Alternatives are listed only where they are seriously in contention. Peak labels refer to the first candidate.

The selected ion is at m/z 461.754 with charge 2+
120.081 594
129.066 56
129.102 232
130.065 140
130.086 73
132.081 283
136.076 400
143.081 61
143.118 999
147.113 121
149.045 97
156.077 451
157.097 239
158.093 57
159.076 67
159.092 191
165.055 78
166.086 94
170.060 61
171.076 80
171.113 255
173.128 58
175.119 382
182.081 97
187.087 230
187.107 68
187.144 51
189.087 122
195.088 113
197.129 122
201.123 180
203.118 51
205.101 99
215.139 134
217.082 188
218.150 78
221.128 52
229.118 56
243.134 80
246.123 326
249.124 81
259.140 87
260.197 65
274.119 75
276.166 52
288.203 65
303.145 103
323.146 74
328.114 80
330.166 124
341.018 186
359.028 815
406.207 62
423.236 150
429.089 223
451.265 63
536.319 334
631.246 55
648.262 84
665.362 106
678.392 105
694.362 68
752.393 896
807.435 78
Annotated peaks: y1 +R (175.119) | y2 +T (276.166) | y3 +F (423.236) | y4 +L (536.319) | y5 +E (665.362) | y6 +S (752.393) | b2 +AV (171.113) | y1-NH3 (158.093) | y2-NH3 (259.140) | y3-NH3 (406.207) | a2 (143.118) | internal-SEL (330.166) | imm(F) (120.081)
Suggested sequence: AVSELFTR (confidence 99%)
Chemical formula: C41H67N11O13
Calculated monoisotopic mass: 921.4920 Da
Matched intensity: 37%
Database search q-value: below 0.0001
Source protein: Hydroxymethylglutaryl-CoA lyase, mitochondrial (Hmgcl, P38060)
Location: 129-136
Protein's organism: Mus musculus

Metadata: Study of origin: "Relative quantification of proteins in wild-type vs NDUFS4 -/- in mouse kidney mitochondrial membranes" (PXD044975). In terms of species, the sample is from Mus musculus. The study examines how loss of complex I subunit NDUFS4, in a mouse model of Leigh syndrome, affects complex I structure, assembly and function. This dataset gives label-free relative quantification of proteins in kidney mitochondrial membranes from wild-type and ndufs4 knockout littermates, with repeated injections of one sample per genotype. Recorded for this sample: material: kidney mitochondrial membranes; genotype: Ndufs4 knockout (-/-); health: Leigh syndrome model; time: age 4-5 weeks. The proteins underwent trypsin digestion. MS instrument: Q Exactive HF | fragmentation: HCD.